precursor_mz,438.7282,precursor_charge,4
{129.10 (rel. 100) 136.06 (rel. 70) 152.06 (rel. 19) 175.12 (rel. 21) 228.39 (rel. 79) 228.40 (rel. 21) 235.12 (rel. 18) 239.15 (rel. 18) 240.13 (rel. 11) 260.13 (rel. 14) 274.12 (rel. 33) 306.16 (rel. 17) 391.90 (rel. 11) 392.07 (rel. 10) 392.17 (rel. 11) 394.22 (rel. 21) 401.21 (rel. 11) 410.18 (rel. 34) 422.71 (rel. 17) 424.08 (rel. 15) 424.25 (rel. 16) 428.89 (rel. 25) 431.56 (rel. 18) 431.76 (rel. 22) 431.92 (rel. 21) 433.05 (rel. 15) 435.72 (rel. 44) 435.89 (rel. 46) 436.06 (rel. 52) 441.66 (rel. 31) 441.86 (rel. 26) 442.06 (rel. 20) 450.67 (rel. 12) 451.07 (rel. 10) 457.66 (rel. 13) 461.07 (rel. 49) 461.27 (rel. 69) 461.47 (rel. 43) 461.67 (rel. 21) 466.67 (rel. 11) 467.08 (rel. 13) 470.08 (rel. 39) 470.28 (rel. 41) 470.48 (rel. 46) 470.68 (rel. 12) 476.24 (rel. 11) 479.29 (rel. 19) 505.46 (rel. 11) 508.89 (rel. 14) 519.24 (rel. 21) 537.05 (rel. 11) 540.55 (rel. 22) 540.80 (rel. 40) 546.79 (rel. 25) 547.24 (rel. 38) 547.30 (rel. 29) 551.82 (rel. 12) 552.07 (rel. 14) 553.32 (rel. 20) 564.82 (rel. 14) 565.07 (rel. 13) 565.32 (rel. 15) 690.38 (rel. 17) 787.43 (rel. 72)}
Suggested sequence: HNSAHIPAHPHHQLR
Match confidence: confident, 99%
Modifications: none | Calculated monoisotopic mass: 1750.8877 Da | Mass error: -2.3 ppm | Precursor neutral mass: 1750.884 Da | Termini: one end was not made by the enzyme | Residues whose order the peaks leave open: H1-A4, P7-H9, H12-L14
Fragment ions:
175.12  y1
553.32  y4
690.38  y5
787.43  y6
394.22  y6^2
546.79  y9^2
410.18  b4
547.24  b5
274.12  b5^2
392.17  b4-H2O
519.24  a5
547.30  y9^2 M+1

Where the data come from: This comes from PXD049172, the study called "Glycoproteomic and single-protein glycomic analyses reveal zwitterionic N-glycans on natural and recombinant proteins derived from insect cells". Species listed for the study: Spodoptera frugiperda and Trichoplusia ni. Sf9 cells grown 4 days in plain IPL-41 medium, lysed in urea, reduced, alkylated and trypsin-digested; C18-SPE cleanup, then IP-HILIC (TSK-Amide 80) glycopeptide fractionation; data-dependent nanoLC-ESI-MS/MS on an Orbitrap Exploris 480. The sample: strain: Sf9; material: whole cell lysate; medium: IPL-41 medium without additives; time: 4 days; extract: tryptic glycopeptides, IP-HILIC enriched; fraction: IP-HILIC fraction 35. The sample was digested using trypsin. The mass spectrometer used for acquisition was Orbitrap Exploris 480.